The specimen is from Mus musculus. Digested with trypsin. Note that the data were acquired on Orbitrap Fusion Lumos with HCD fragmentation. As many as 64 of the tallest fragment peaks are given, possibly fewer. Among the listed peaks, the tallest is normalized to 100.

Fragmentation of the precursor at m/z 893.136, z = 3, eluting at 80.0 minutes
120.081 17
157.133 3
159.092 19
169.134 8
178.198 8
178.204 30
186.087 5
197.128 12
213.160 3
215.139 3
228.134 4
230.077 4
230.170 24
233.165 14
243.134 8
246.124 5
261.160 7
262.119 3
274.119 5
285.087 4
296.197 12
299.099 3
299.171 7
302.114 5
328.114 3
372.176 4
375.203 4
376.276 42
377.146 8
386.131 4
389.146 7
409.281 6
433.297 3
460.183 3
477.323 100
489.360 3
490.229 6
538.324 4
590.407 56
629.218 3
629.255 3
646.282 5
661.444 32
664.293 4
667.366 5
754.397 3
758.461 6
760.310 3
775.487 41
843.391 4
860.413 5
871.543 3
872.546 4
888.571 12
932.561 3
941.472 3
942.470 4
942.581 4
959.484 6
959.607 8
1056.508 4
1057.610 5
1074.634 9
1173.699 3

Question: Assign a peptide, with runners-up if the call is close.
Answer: LFNDSSPVVLEESWDALNAITK[TMT6plex]
Certainty: high, 99%

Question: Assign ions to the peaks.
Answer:
imm F	120.081
imm W	159.092
PV-CO internal	169.134
NA internal	186.087
PV internal	197.128
VL internal	213.160
IT internal	215.139
LN internal	228.134
ND internal	230.077
cleaved tag	230.170
a_2	233.165
LE internal	243.134
SW-CO internal	246.124
b_2	261.160
FN internal	262.119
SW internal	274.119
PVV internal	296.197
ALN internal	299.171
WD internal	302.114
LEE internal	372.176
b_3	375.203
y_1	376.276
FND internal	377.146
SWD internal	389.146
PVVL internal	409.281
SWDA internal	460.183
y_2	477.323
b_4	490.229
PVVLE internal	538.324
y_3	590.407
b_6-H2O	646.282
y_4	661.444
b_6	664.293
PVVLEE internal	667.366
y_5-NH3	758.461
y_5	775.487
b_8-NH3	843.391
b_8	860.413
y_6-NH3	871.543
y_6	888.571
b_9-H2O	941.472
b_9-H2O 13C	942.470
y_7-NH3	942.581
b_9	959.484
y_7	959.607
y_8-NH3	1057.610
y_8	1074.634